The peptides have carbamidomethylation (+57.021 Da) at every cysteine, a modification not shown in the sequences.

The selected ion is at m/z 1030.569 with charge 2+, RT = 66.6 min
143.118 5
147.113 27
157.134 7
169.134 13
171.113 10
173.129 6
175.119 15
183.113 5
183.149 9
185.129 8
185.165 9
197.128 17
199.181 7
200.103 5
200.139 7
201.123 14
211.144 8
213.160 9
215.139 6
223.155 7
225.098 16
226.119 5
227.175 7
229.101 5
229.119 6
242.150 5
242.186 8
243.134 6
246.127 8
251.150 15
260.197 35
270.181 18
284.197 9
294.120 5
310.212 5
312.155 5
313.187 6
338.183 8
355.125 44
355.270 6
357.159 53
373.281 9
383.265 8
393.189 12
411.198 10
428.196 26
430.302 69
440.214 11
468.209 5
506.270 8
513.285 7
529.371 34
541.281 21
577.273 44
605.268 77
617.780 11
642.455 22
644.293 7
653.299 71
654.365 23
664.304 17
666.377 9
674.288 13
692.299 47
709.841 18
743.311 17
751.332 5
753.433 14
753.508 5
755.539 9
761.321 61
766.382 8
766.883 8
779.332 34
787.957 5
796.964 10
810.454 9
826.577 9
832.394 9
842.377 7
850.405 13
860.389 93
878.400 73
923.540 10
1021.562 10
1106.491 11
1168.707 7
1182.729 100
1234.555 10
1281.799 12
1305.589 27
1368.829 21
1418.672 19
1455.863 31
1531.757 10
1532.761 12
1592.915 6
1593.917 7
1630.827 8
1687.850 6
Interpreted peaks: 147.113 is y(1); 260.197 is y(2); 373.281 is y(3); 430.302 is y(4); 529.371 is y(5); 642.455 is y(6); 755.539 is y(7); 826.577 is y(8); 1182.729 is y(11); 1281.799 is y(12); 1368.829 is y(13); 1455.863 is y(14); 1592.915 is y(15); 796.964 is y(15)²⁺; 355.125 is b(4); 468.209 is b(5); 605.268 is b(6); 692.299 is b(7); 779.332 is b(8); 878.400 is b(9); 1106.491 is b(11); 1234.555 is b(12); 617.780 is b(12)²⁺; 1305.589 is b(13); 653.299 is b(13)²⁺; 1418.672 is b(14); 709.841 is b(14)²⁺; 1531.757 is b(15); 766.382 is b(15)²⁺; 1630.827 is b(16); 1687.850 is b(17); 242.186 is y(2)-H2O; 355.270 is y(3)-H2O; 787.957 is y(15)-H2O²⁺; 674.288 is b(7)-H2O; 761.321 is b(8)-H2O; 860.389 is b(9)-H2O; 644.293 is b(13)-H2O²⁺; 440.214 is a(5); 577.273 is a(6); 664.304 is a(7); 751.332 is a(8); 850.405 is a(9); 1021.562 is prec-H2O²⁺; 143.118 is internal GL-CO; 157.134 is internal AL-CO; 169.134 is internal VP-CO; 171.113 is internal GL; 185.129 is internal AL; 185.165 is internal LV-CO; 197.128 is internal VP; 199.181 is internal LL-CO; 200.103 is internal QA; 201.123 is internal DL-CO; 213.160 is internal LV; 223.155 is internal LH-CO; 225.098 is internal HS; 227.175 is internal LL; 229.101 is internal PM; 229.119 is internal DL; 251.150 is internal LH; 270.181 is internal LVG; 284.197 is internal GLL; 313.187 is internal QAL; 338.183 is internal LHS; 357.159 is internal PMQ; 383.265 is internal LLVG; 411.198 is internal HSSV; 428.196 is internal PMQA; 541.281 is internal PMQAL; 654.365 is internal PMQALL; 766.883 is b(15)²⁺ 13C; 1532.761 is b(15) 13C; 1593.917 is y(15) 13C
ID: [-17.0265]-QGADLHSSVPMQALLVGLLK - 0.99
Molecular formula: C92H154N24O27S; Backbone bonds with an ion: 15 of 19; Protein's organism: Aliivibrio salmonicida; Precursor neutral mass: 2059.123 Da; Residues whose order the peaks leave open: Q1-D4, P10-M11

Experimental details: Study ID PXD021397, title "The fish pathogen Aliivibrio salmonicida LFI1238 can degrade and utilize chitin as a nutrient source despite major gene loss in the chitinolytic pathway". Organism of origin: Aliivibrio salmonicida LFI1238. Experimental condition: strain: LFI1238; medium: minimal medium with 1% beta-chitin as sole carbon source; time: mid-exponential phase. The protein sample was treated with trypsin for digestion. How were the spectra acquired? On Q Exactive, using HCD.